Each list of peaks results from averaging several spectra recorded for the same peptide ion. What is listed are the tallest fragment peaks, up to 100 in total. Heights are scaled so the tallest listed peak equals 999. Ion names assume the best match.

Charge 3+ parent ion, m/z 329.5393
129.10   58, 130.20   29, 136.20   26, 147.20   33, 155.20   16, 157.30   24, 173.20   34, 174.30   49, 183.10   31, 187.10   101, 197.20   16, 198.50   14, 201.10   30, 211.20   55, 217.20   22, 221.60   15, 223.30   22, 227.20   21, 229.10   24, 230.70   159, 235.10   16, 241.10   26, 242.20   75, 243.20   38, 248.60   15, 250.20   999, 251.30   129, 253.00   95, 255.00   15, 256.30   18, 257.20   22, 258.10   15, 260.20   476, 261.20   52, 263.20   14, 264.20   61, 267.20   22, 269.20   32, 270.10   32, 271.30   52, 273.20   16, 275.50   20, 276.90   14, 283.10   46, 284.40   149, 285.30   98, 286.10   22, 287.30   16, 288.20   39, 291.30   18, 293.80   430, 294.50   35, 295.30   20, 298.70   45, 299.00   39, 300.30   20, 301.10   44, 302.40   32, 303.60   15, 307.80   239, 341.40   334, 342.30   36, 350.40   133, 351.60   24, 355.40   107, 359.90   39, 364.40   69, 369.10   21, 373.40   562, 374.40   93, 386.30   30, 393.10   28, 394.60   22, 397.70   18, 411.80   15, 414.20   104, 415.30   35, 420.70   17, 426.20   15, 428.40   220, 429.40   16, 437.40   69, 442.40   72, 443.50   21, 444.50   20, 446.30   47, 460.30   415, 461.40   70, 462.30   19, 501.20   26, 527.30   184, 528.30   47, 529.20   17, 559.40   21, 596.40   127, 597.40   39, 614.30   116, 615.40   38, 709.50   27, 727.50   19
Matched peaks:
y1: 147.20
y3^2: 187.10
y4^2: 230.70
y2: 260.20
b5^2: 307.80
y3: 373.40
y3 isotope: 374.40
b3: 414.20
b3 isotope: 415.30
y7-H2O^2: 428.40
y4: 460.30
y4 isotope: 461.40
b4: 527.30
b4 isotope: 528.30
b5-H2O: 596.40
b5-H2O isotope: 597.40
b5: 614.30
b5 isotope: 615.40
Candidate peptides:
1. IHYLSLLK | confident, 99%
PTMs: none; Molecular formula: C48H79N11O11; Calculated mass: 985.5961 Da; Bond coverage: 5 of 7

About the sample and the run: Origin (species): Schizosaccharomyces pombe. Fragmented using CID. Expect fragment mass errors of up to 0.5 m/z.